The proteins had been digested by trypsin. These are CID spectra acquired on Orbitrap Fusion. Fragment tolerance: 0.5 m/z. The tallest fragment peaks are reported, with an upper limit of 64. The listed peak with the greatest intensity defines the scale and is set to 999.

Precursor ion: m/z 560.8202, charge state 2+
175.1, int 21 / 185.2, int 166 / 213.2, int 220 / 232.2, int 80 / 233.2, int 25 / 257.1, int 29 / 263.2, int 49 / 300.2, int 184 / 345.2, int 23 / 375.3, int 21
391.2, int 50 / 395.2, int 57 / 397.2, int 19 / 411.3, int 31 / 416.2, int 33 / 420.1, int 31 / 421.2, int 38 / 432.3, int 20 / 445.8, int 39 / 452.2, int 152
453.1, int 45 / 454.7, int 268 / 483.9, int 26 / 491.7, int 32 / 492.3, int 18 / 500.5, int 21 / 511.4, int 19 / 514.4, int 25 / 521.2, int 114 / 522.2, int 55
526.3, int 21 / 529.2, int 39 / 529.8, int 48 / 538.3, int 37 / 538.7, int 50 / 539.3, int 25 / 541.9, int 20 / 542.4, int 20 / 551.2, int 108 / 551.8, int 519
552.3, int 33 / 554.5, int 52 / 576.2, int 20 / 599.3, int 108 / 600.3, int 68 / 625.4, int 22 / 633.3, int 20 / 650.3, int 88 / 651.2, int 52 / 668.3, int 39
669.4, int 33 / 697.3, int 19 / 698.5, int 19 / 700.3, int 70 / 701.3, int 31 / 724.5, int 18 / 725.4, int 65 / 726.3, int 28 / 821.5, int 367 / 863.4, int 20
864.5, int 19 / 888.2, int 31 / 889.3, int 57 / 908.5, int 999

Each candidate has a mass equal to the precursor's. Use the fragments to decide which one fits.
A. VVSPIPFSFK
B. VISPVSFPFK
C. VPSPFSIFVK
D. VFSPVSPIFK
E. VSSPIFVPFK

Answer: B
Count the b and y ions that match: 2 for A, 12 for B, 1 for C, 2 for D and 4 for E.

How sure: 99%
Peak labels:
m/z 185.2: a(2)
m/z 213.2: b(2)
m/z 300.2: b(3)
m/z 391.2: y(3)
m/z 411.3: y(7)++
m/z 454.7: y(8)++
m/z 521.2: y(4)-NH3
m/z 538.3: y(4)
m/z 551.8: p-H2O++
m/z 625.4: y(5)
m/z 821.5: y(7)
m/z 908.5: y(8)